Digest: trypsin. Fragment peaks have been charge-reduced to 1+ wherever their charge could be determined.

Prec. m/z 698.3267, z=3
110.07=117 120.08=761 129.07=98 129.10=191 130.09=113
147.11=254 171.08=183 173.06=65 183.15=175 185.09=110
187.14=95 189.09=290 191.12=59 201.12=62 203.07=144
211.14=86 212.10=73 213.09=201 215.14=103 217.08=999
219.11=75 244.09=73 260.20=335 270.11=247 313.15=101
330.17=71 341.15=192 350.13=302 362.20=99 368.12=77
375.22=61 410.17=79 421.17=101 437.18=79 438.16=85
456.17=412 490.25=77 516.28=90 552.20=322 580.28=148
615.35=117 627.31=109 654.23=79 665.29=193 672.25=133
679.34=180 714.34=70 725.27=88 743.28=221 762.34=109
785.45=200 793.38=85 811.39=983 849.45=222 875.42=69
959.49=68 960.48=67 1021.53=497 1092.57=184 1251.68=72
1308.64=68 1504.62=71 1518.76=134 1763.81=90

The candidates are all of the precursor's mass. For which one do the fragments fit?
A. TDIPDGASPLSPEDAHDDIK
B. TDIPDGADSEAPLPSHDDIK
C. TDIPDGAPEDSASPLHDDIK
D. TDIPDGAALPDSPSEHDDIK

B fits best.

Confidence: 0.99
Marked peaks:
217.08	b2
811.39	y7
1021.53	y9
456.17	int PDGAD
260.20	y2
552.20	int PSHDD
189.09	a2
147.11	y1
270.11	int PDG
665.29	int PSHDDI
341.15	int PDGA
129.10	y1-H2O
1092.57	y10
110.07	imm H
130.09	y1-NH3
627.31	y5
1763.81	y17
793.38	y7-H2O
437.18	int PSHD
490.25	y4
368.12	int HDD
244.09	int DGA
330.17	b3
714.34	y6
1308.64	y12
375.22	y3